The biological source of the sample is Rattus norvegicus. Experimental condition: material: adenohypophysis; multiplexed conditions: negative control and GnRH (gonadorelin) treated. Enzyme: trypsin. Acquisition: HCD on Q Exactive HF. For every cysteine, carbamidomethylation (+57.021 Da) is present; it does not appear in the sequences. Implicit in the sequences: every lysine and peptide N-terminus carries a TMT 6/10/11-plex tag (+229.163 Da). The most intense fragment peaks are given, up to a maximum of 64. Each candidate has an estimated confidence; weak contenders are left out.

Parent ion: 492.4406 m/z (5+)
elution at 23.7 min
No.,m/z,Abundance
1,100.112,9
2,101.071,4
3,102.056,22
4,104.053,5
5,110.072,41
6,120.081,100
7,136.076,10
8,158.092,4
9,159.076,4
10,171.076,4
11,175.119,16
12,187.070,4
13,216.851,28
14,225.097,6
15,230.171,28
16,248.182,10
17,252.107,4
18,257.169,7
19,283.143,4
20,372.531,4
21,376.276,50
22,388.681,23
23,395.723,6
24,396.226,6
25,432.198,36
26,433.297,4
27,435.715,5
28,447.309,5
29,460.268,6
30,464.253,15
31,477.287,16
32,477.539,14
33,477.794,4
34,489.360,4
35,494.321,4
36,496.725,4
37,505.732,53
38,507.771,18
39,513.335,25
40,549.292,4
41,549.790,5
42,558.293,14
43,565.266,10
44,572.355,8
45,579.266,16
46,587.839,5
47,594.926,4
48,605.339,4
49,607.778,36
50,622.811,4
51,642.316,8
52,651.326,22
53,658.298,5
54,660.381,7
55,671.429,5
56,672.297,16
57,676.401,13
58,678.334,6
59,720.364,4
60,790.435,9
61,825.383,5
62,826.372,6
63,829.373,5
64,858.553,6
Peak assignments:
- 102.056: immonium E
- 110.072: immonium H
- 120.081: immonium F
- 136.076: immonium Y
- 159.076: int GE-CO
- 187.070: int GE
- 225.097: int SH
- 230.171: whole tag
- 252.107: int HN
- 257.169: y2^2+
- 372.531: y7^3+
- 376.276: y1
- 388.681: b4^2+
- 395.723: y4^2+
- 432.198: b5^2+
- 464.253: y5^2+
- 496.725: b6-H2O^2+
- 505.732: b6^2+
- 507.771: y6^2+
- 513.335: y2
- 549.292: y7-H2O^2+
- 549.790: y7-H2O^2+ isotope
- 558.293: y7^2+
- 579.266: b7^2+
- 594.926: b13^3+
- 607.778: b8^2+
- 622.811: y8^2+
- 642.316: y9-H2O^2+
- 651.326: y9^2+
- 672.297: b9^2+
- 676.401: y3
- 790.435: y4
Sequences that fit:
  CRDDSFFGETSHNYHK: 0.99
Calculated monoisotopic mass: 2457.1537 Da | Share of listed intensity explained: 73% | Bonds covered: 12 of 15 | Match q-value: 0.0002 | Neutral mass: 2457.167 Da